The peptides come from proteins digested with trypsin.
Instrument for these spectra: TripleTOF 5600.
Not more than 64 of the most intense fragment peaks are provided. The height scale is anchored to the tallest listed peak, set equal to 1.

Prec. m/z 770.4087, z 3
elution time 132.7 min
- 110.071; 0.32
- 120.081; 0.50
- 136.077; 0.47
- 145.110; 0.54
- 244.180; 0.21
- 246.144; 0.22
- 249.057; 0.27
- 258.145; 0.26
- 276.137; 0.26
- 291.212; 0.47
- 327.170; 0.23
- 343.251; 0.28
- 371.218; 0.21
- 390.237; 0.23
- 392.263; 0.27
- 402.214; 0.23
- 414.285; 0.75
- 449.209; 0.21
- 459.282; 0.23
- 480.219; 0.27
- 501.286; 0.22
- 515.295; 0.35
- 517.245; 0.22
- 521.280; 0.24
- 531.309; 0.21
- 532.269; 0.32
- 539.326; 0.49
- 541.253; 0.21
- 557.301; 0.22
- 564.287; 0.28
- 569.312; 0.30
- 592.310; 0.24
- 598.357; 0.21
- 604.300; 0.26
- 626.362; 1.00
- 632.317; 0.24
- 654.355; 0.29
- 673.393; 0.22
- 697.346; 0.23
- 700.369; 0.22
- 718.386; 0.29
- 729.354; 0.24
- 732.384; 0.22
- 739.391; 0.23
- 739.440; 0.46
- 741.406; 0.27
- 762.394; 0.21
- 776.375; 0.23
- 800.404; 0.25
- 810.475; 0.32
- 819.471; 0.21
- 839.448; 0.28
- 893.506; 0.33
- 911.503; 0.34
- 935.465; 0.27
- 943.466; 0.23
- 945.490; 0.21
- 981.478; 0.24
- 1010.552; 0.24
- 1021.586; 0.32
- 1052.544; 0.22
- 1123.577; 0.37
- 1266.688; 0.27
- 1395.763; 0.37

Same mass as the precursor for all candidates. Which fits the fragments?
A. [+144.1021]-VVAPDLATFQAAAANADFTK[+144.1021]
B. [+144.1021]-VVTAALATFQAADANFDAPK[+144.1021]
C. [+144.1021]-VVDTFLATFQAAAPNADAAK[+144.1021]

Select A ([+144.1021]-VVAPDLATFQAAAANADFTK[+144.1021]). Matched b and y ions stand at 13 for A, 3 for B and 5 for C.

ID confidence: almost certain, 99%
Fragment ions:
* 291.212 = y1
* 392.263 = y2
* 539.326 = y3
* 654.355 = y4
* 839.448 = y6
* 1052.544 = y9
* 1123.577 = y10
* 244.180 = b1
* 343.251 = b2
* 414.285 = b3
* 626.362 = b5
* 739.440 = b6
* 810.475 = b7
* 893.506 = b8-H2O
* 120.081 = immonium F
* 145.110 = tag ion